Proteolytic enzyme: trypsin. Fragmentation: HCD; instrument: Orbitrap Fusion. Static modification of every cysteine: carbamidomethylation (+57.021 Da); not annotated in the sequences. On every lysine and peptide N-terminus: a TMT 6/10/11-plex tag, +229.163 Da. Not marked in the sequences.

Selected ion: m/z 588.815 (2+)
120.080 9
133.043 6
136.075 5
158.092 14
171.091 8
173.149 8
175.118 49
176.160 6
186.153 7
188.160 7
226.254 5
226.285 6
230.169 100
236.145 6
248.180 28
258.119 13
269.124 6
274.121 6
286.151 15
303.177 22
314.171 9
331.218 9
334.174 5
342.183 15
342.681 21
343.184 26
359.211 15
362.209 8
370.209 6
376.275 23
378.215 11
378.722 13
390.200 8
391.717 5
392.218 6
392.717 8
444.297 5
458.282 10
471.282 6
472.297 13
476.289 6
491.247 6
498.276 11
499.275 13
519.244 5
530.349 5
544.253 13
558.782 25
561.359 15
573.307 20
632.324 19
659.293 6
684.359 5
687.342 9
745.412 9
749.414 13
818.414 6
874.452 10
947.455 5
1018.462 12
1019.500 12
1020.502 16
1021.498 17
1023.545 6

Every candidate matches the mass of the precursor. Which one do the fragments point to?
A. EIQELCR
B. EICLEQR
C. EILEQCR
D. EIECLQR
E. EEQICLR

Option B. Matches among the b and y ions: 4 for A, 8 for B, 4 for C, 6 for D and 3 for E.

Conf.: very strong
Annotation:
* 133.043 = immonium C(cam)
* 158.092 = y1-NH3+
* 175.118 = y1+
* 230.169 = tag ion
* 286.151 = y2-NH3+
* 303.177 = y2+
* 331.218 = a1+
* 359.211 = b1+
* 444.297 = a2+
* 472.297 = b2+
* 632.324 = b3+
* 745.412 = b4+
* 818.414 = y6+
* 874.452 = b5+